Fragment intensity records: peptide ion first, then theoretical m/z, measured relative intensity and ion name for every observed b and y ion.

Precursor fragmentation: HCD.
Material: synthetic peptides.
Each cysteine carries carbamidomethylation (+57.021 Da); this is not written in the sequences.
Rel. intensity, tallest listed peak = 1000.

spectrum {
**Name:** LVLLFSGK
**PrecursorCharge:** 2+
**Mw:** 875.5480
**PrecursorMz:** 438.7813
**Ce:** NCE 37
147.113=180 "y1+"
204.134=480 "y2+"
213.160=510 "b2+"
291.166=1000 "y3+"
326.244=80 "b3+"
438.235=780 "y4+"
551.319=340 "y5+"
664.403=410 "y6+"
763.471=50 "y7+"
}

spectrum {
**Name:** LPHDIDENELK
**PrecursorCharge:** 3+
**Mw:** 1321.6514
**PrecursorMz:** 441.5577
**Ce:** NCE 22
147.113=90 "y1+"
232.119=90 "b4++"
252.145=20 "y4++"
260.197=140 "y2+"
288.661=50 "b5++"
316.666=10 "y5++"
346.174=260 "b6++"
348.203=20 "b3+"
374.180=40 "y6++"
389.239=50 "y3+"
410.695=60 "b7++"
430.722=20 "y7++"
463.230=230 "b4+"
467.717=30 "b8++"
503.282=180 "y4+"
532.238=40 "b9++"
556.765=80 "y9++"
576.314=40 "b5+"
605.291=1000 "y10++"
632.325=140 "y5+"
691.341=50 "b6+"
747.352=140 "y6+"
820.384=20 "b7+"
860.436=20 "y7+"
934.427=10 "b8+"
975.463=30 "y8+"
1063.469=20 "b9+"
}

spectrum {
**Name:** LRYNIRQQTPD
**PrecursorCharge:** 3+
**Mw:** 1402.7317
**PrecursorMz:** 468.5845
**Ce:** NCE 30
231.098=1000 "y2+"
270.192=25 "b2+"
332.145=38 "y3+"
408.746=88 "b6++"
472.775=137 "b7++"
536.804=400 "b8++"
547.299=62 "b4+"
587.328=675 "b9++"
660.383=12 "b5+"
}

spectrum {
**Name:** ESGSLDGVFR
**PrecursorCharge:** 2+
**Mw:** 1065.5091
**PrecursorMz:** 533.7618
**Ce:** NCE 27
175.119=60 "y1+"
217.082=70 "b2+"
274.103=10 "b3+"
322.187=250 "y2+"
353.698=40 "y6++"
361.135=30 "b4+"
397.214=20 "y7++"
421.256=50 "y3+"
425.725=20 "y8++"
469.241=20 "y9++"
474.219=10 "b5+"
478.277=540 "y4+"
593.304=1000 "y5+"
706.388=360 "y6+"
793.420=100 "y7+"
850.442=300 "y8+"
937.474=60 "y9+"
}

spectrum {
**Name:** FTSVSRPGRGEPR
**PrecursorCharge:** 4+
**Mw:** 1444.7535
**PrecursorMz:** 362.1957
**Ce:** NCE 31
175.119=180 "y1+"
249.123=30 "b2+"
272.172=550 "y2+"
330.182=10 "b9+++"
337.853=30 "y9+++"
370.876=60 "y10+++"
384.709=90 "y7++"
388.208=20 "b7++"
399.886=710 "y11+++"
401.214=20 "y3+"
433.569=1000 "y12+++"
458.236=40 "y4+"
462.760=10 "y8++"
506.276=40 "y9++"
555.810=30 "y10++"
599.326=30 "y11++"
}

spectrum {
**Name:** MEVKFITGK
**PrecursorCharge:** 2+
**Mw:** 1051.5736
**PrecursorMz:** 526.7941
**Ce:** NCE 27
147.113=130 "y1+"
204.134=220 "y2+"
261.090=1000 "b2+"
305.182=250 "y3+"
347.218=30 "y6++"
360.159=150 "b3+"
396.753=450 "y7++"
418.266=110 "y4+"
461.274=200 "y8++"
488.254=40 "b4+"
565.334=450 "y5+"
635.322=80 "b5+"
693.429=470 "y6+"
748.406=90 "b6+"
792.498=790 "y7+"
849.454=60 "b7+"
906.475=50 "b8+"
921.540=270 "y8+"
}

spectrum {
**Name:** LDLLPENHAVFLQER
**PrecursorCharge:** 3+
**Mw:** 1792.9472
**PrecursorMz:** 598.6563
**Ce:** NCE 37
175.119=210 "y1+"
229.118=720 "b2+"
304.162=60 "y2+"
342.202=400 "b3+"
432.220=130 "y3+"
500.272=200 "y8++"
545.304=210 "y4+"
557.294=200 "y9++"
621.815=90 "y10++"
670.341=1000 "y11++"
692.373=610 "y5+"
726.883=120 "y12++"
791.441=770 "y6+"
862.478=970 "y7+"
999.537=310 "y8+"
1113.580=210 "y9+"
1242.623=120 "y10+"
1339.675=290 "y11+"
}

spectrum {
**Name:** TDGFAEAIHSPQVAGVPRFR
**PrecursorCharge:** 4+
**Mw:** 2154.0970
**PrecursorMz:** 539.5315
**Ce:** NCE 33
175.119=50 "y1+"
217.082=350 "b2+"
274.103=180 "b3+"
288.174=30 "y4++"
322.187=50 "y2+"
376.221=30 "y10+++"
401.738=40 "y7++"
450.918=230 "y12+++"
488.613=60 "y13+++"
512.292=90 "y14+++"
515.301=40 "y9++"
555.306=150 "y15+++"
563.828=680 "y10++"
575.341=80 "y4+"
578.985=290 "y16+++"
607.344=810 "y11++"
628.008=100 "y17+++"
647.015=240 "y18+++"
675.873=1000 "y12++"
685.357=80 "y19+++"
731.431=40 "y6+"
732.415=320 "y13++"
767.934=340 "y14++"
802.468=60 "y7+"
832.455=210 "y15++"
867.974=200 "y16++"
901.537=30 "y8+"
1126.648=60 "y10+"
}

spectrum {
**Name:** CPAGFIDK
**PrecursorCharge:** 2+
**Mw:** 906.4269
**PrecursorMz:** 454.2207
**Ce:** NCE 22
147.113=344 "y1+"
258.091=219 "b2+"
262.140=438 "y2+"
325.679=31 "y6++"
329.128=438 "b3+"
374.205=906 "y7++"
375.224=281 "y3+"
386.149=62 "b4+"
522.292=156 "y4+"
533.218=125 "b5+"
579.314=750 "y5+"
646.302=125 "b6+"
650.351=1000 "y6+"
747.404=500 "y7+"
761.329=219 "b7+"
}